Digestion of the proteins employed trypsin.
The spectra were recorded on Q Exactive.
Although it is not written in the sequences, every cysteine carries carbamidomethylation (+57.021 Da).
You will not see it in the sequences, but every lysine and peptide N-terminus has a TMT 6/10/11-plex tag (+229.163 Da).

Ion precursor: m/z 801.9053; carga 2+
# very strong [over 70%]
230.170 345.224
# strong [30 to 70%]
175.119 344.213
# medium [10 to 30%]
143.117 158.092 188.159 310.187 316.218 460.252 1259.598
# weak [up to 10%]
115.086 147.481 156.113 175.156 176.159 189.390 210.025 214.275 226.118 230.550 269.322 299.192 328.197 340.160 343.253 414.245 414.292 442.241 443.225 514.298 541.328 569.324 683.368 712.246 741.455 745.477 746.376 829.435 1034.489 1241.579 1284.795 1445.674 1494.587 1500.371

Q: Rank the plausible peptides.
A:
#1 NPQNSSQSADGLR (99%)

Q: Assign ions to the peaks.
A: 158.092 is y1-17 | 175.119 is y1 | 226.118 is internal PQ | 230.170 is intact tag | 316.218 is a1 | 328.197 is y3-17 | 340.160 is internal PQN | 344.213 is b1 | 345.224 is y3 | 442.241 is y4-18 | 443.225 is y4-17 | 460.252 is y4 | 541.328 is a3 | 569.324 is b3 | 683.368 is b4 | 746.376 is y7 | 1034.489 is y10 | 1259.598 is y12